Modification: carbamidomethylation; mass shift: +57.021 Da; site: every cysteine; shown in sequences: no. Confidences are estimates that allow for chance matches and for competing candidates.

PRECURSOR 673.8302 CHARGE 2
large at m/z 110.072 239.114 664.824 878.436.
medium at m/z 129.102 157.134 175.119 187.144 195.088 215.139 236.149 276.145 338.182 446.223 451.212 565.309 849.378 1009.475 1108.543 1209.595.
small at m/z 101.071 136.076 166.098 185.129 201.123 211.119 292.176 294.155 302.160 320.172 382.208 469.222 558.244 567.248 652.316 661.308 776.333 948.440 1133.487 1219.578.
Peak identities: 175.119 = y1, 565.309 = y4, 878.436 = y7, 1108.543 = y9, 1209.595 = y10, 239.114 = b2, 338.182 = b3, 469.222 = b4, 1009.475 = b9, 320.172 = b3-H2O, 451.212 = b4-H2O, 211.119 = a2, 664.824 = p-H2O 2+, 201.123 = int. TV, 110.072 = imm(H), 136.076 = imm(Y)
Assignment: HTVMPTDINYR
How sure: 0.99
Modified residues: none
Chemical formula: C58H91N17O18S
Mass error: +0.7 ppm
Backbone bonds with an ion: 7 of 10
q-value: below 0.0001
Organism: Nematostella vectensis
Observed mass: 1345.646 Da

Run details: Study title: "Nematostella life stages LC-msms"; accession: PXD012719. Biological source: Nematostella vectensis. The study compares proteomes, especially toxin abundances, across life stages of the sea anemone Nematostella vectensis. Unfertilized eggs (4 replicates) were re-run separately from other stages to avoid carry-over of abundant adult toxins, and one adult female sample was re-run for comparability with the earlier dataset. Protein digestion was performed with trypsin. The mass spectrometer used was Q Exactive, with HCD as the fragmentation method.